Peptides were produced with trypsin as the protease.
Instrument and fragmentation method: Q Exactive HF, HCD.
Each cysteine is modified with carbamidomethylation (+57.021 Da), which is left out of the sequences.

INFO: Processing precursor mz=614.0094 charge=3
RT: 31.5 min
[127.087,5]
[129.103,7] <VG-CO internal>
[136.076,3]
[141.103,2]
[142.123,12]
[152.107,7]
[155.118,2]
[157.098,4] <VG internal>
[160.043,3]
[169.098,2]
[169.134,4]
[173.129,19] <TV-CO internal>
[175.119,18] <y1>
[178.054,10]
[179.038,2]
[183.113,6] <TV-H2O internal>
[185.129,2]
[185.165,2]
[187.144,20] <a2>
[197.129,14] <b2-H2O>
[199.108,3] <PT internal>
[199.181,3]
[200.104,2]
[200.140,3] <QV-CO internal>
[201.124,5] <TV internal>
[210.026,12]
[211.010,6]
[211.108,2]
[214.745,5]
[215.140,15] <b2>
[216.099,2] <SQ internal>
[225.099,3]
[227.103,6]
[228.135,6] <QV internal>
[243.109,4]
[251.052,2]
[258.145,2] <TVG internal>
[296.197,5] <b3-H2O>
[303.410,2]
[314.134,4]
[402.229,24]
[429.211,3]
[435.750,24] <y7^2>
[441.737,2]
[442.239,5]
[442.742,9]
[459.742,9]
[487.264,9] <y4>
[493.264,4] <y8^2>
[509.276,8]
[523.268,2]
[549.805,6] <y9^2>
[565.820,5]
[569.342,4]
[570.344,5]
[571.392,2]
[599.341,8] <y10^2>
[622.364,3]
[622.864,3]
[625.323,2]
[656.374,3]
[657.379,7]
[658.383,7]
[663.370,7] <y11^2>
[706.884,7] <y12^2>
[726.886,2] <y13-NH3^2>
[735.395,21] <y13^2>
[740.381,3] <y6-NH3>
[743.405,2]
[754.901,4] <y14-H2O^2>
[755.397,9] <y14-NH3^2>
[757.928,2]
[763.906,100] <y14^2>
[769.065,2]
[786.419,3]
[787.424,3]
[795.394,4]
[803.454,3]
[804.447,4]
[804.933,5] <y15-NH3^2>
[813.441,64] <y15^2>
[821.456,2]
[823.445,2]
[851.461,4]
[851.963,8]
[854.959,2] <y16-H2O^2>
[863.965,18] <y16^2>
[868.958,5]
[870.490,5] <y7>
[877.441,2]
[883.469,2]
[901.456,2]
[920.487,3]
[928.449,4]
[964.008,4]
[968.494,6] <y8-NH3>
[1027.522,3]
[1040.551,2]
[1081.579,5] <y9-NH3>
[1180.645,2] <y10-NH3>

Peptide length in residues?
17 amino acid residues.

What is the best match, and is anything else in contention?
LTVGGSQVLDLNRPTNR
Estimated confidence: very strong

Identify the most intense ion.
The signal at m/z 763.906 is annotated y14^2: the last 14 residues (GGSQVLDLNRPTNR), charge 2+.

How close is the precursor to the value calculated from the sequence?
From the calculated m/z, 614.0060, an error of +5.5 ppm follows.

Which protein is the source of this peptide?
Putative Pilus assembly protein CpaC (NITINOP_0824, A0A0S4KN73), residues 63 to 79.